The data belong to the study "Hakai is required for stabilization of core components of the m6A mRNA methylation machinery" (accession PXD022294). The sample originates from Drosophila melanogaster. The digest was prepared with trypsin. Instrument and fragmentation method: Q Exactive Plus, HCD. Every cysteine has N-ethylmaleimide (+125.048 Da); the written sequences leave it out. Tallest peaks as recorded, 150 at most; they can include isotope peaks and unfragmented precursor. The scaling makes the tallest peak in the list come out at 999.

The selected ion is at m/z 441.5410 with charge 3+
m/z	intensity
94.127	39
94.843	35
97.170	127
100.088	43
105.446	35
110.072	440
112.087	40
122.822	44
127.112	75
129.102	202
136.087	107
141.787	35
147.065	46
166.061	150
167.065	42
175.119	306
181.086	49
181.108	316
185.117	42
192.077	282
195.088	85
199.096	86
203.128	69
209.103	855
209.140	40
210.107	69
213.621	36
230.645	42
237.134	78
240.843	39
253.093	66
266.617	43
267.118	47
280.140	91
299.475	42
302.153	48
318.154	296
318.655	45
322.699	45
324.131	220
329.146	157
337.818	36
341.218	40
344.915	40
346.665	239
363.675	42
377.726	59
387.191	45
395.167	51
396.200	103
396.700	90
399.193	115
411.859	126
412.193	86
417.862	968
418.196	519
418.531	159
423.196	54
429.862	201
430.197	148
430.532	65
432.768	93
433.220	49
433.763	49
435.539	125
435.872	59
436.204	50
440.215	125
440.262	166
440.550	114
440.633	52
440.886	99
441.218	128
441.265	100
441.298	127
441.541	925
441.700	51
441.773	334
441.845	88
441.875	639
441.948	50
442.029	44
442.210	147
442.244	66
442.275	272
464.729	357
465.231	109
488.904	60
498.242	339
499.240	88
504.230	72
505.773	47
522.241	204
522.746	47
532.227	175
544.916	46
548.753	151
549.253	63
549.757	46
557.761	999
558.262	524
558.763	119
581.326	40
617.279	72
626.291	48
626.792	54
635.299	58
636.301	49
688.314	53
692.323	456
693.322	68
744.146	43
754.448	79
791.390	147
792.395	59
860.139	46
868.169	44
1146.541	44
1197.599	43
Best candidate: AHADHVGHGHER (high)
Molecular formula: C54H79N23O17
Calculated mass: 1321.6024 Da
Matched intensity: 62%
Bond coverage: 9 of 11
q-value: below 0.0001
Protein: Uncharacterized protein, isoform B (Dmel\CG10600, B7YZX6)
Organism: Drosophila melanogaster
Neutral mass: 1321.601 Da
Residues whose order the peaks leave open: G9-E11
Matched peaks:
* 175.12 = y1
* 498.24 = y4
* 635.30 = y5
* 318.15 = y5++
* 692.32 = y6
* 346.67 = y6++
* 791.39 = y7
* 396.20 = y7++
* 464.73 = y8++
* 522.24 = y9++
* 557.76 = y10++
* 626.29 = y11++
* 417.86 = y11+++
* 209.10 = b2
* 280.14 = b3
* 395.17 = b4
* 532.23 = b5
* 266.62 = b5++
* 688.31 = b7
* 387.19 = y7-H2O++
* 548.75 = y10-H2O++
* 181.11 = a2
* 504.23 = a5
* 435.54 = prec-H2O+++
* 441.54 = prec+++
* 195.09 = int(GH)
* 209.14 = int(HV-CO)
* 237.13 = int(HV)
* 253.09 = int(DH)
* 324.13 = int(HAD)
* 423.20 = int(ADHV)
* 110.07 = H immonium
* 112.09 = R-NH3 immonium
* 210.11 = b2 isotope
* 318.66 = y5++ isotope
* 396.70 = y7++ isotope
* 418.20 = y11+++ isotope
* 418.53 = y11+++ 2nd isotope
* 435.87 = prec-H2O+++ isotope
* 436.20 = prec-H2O+++ 2nd isotope
* 465.23 = y8++ isotope
* 522.75 = y9++ isotope
* 549.25 = y10-H2O++ isotope
* 549.76 = y10-H2O++ 2nd isotope
* 558.26 = y10++ isotope
* 558.76 = y10++ 2nd isotope
* 626.79 = y11++ isotope
* 636.30 = y5 isotope
* 693.32 = y6 isotope
* 792.40 = y7 isotope